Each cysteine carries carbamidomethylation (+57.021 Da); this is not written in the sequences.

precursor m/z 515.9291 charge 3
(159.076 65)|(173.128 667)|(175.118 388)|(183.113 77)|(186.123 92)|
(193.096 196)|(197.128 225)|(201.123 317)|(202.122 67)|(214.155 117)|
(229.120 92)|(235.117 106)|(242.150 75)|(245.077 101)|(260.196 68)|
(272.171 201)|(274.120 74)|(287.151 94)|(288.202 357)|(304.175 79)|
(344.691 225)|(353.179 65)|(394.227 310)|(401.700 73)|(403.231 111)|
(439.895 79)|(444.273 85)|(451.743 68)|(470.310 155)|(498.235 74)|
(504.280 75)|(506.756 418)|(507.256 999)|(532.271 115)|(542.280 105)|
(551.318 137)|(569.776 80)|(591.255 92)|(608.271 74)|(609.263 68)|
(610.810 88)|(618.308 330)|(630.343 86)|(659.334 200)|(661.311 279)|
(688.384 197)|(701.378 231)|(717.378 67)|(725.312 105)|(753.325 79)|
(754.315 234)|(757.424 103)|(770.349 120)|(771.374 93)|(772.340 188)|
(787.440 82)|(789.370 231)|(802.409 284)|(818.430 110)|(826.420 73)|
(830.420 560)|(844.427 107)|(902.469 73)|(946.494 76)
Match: LDPHHQSLNLSER, probability 90%
PTMs: none | Calculated mass: 1544.7696 Da | Error: -2.6 ppm | Intensity explained: 15% | Cleavages seen: 7 of 12 | Order taken from the database: L1-D2, S7-N9, L10-E12
Marked peaks: 175.118 (y1); 201.123 (a2); 229.120 (b2); 439.895 (y11+++); 504.280 (y4); 542.280 (y9++); 569.776 (b10-NH3++); 610.810 (y10++); 659.334 (y11++); 818.430 (y7); 946.494 (y8)
Further peaks fit a co-eluting peptide: EDVHQYLK (2+), giving 245.077 (b2); 260.196 (y2); 551.318 (y4); 609.263 (b5); 787.440 (y6); 902.469 (y7)

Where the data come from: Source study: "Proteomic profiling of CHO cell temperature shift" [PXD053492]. Organism of origin: Cricetulus griseus. Sample details: strain: CHO-K1 (monoclonal antibody producing); material: cells; medium: SFM-II; treatment: 37 °C (no shift). Enzyme: trypsin. The peptide ions were fragmented by HCD; the mass spectrometer was Orbitrap Eclipse.